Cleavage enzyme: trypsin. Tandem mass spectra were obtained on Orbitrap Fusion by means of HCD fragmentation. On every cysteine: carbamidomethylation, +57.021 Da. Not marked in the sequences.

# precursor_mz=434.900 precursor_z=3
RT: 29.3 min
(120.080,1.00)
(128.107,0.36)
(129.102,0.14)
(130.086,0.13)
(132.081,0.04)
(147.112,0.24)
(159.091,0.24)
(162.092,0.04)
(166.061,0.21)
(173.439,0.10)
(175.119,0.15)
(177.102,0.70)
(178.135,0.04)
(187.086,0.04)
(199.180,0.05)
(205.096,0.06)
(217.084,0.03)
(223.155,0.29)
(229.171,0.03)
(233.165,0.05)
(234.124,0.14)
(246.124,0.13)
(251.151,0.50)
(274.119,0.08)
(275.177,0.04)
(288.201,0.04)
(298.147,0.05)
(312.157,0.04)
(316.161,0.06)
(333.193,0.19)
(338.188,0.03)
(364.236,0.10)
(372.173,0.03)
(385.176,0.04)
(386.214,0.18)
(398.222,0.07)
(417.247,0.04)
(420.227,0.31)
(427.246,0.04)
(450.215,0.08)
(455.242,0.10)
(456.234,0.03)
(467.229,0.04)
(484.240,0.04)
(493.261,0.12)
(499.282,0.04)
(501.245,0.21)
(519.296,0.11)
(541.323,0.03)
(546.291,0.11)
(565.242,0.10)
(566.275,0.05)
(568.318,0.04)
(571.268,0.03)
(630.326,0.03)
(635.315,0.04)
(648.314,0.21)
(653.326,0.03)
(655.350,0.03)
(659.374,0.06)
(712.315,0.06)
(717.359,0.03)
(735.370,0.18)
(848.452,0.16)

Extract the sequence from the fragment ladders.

The 3+ precursor at m/z 434.900 corresponds to a neutral mass of 1301.678 Da.

y ions: C-terminus first, starting mass water plus a proton (19.018):
y1 147.112: +128.094 = K
y2 333.193: +186.081 = W
y3 420.227: +87.034 = S
y4 519.296: +99.069 = V
y6 735.370: +216.074 = a gap (could be D + T, or E + S, in either order)
y7 848.452: +113.082 = L/I
Gap from the last y ion to MH+: 454.23 = an unassigned stretch

b-ion ladder, read starting at the N-terminus, from a single proton (1.007):
b2 205.096: +204.089 = a gap (could be F + G, in either order)
b4 455.242: +250.146 = a gap (could be H + L/I, in either order)
b5 568.318: +113.076 = L/I
b6 655.350: +87.032 = S

Across the two ladders, b 655.350 to the complement of y 519.296: 129.05 = E

Result: {204.089}{250.146}LSEVSWK, incomplete where a mass is shown. Mass does not tell L from I, so L stands for either.

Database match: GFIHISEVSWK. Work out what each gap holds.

The gap of 204.089 is GF, calculated 204.090.
The gap of 250.146 is IH, calculated 250.143.
Total: 1301.677 Da calculated, 1301.678 Da from the precursor.

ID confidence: confident, 99%
Fragment assignments:
y1 +K	147.11
y2 +W	333.19
y3 +S	420.23
y4 +V	519.30
y6 +SE	735.37
y7 +I	848.45
y8^2 +H	493.26
b2 +GF	205.10
b4 +IH	455.24
b5 +I	568.32
b6 +S	655.35
y1-H2O	129.10
y1-NH3	130.09
y2-NH3	316.16
y5-H2O	630.33
y6-H2O	717.36
b2-H2O	187.09
a2	177.10
a4	427.25
int. SE	217.08
int. IH-CO	223.16
int. SW-CO	246.12
int. IH	251.15
int. SW	274.12
int. IHI	364.24
int. FIH	398.22
int. HISE	467.23
imm F	120.08
imm W	159.09